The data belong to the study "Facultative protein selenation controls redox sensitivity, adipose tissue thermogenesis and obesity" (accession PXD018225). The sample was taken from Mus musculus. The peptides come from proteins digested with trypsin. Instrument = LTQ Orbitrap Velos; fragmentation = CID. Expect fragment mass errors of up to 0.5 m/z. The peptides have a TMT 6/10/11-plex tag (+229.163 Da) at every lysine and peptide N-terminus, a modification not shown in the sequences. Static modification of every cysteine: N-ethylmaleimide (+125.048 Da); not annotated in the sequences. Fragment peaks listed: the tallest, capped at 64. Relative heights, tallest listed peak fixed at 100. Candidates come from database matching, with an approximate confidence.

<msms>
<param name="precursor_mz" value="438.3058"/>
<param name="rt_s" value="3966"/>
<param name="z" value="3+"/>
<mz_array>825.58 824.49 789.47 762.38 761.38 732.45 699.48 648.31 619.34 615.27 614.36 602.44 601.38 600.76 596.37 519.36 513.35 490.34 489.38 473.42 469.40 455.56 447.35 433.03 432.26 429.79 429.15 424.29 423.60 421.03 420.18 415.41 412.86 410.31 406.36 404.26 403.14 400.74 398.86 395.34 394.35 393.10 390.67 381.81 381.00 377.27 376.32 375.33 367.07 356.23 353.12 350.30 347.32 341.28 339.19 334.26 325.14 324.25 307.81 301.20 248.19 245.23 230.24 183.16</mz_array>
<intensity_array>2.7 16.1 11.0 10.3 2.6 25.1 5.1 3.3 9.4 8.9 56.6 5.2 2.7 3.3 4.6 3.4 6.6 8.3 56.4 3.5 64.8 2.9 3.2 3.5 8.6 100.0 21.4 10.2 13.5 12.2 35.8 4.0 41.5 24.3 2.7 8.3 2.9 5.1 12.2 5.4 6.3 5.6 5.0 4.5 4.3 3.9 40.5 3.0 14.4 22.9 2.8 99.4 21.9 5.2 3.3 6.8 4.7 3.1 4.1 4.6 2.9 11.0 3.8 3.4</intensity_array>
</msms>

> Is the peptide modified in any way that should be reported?
No, there is none to report.

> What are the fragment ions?
y1 = 376.32, y2 = 489.38, y2++ = 245.23, y3 = 602.44, y4 = 699.48, y4++ = 350.30, y5++ = 400.74, b3 = 513.35, b4 = 614.36, b5++ = 356.23, b6 = 824.49, b6++ = 412.86, b7++ = 469.40, b5-H2O++ = 347.32, precursor-H2O+++ = 432.26, y1 isotope = 377.27, y2 isotope = 490.34, b4 isotope = 615.27, b6 isotope = 825.58

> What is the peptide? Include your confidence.
1. GLITPIIK: very strong, 99%